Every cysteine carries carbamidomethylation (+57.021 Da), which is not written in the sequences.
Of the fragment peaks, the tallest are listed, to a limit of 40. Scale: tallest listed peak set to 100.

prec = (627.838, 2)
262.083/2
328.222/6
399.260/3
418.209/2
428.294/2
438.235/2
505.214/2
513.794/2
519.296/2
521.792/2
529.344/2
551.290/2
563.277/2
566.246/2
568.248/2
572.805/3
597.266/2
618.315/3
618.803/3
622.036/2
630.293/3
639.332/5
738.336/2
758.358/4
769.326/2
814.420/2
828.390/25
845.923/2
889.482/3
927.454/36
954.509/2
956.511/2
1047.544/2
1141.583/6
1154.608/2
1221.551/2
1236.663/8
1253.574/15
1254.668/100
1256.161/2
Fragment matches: 828.390 [y7], 927.454 [y8 +V], 1141.583 [y9 +K[hydroxyisobutyryl]], 328.222 [b2 +LK[hydroxyisobutyryl]], 1254.668 [precursor]
Assignment: LK[hydroxyisobutyryl]VAQFDYGK
How sure: 40%
Also possible: -
Measured neutral mass: 1253.661 Da

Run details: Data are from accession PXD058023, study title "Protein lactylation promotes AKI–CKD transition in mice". Organism of origin: Mus musculus. Recorded for this sample: material: kidney. Protease used: trypsin. Data acquired on timsTOF Pro. Fragment m/z values are singly charged equivalents where a charge could be assigned, and as recorded otherwise.